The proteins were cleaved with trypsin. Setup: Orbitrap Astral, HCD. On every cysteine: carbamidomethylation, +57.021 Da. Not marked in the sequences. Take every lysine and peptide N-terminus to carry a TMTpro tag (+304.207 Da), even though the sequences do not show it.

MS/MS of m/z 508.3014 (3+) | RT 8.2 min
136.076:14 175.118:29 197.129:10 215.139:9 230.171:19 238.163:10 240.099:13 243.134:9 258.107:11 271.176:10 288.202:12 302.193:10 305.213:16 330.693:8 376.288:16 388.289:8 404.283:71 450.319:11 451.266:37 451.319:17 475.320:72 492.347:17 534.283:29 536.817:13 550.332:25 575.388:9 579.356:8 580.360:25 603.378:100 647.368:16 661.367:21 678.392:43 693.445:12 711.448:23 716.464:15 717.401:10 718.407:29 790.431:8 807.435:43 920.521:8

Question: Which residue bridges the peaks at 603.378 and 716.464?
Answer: Gap: 113.086 | Match: leucine or isoleucine (L/I) | Residue mass: 113.084

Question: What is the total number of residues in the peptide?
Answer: The peptide has 10 residues.

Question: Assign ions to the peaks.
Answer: 603.378 (b3); 475.320 (b2); 404.283 (b1); 807.435 (y6); 678.392 (y5); 451.266 (y3); 175.118 (y1); 550.332 (y4); 661.367 (y5-NH3); 376.288 (a1); 305.213 (whole tag); 716.464 (b4); 136.076 (Y immonium); 240.099 (int EQ-H2O); 288.202 (y2); 258.107 (int EQ); 271.176 (y2-NH3); 215.139 (int LE-CO); 243.134 (int LE); 575.388 (a3); 920.521 (y7)

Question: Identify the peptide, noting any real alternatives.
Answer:
- VAQLEQVYIR - 99%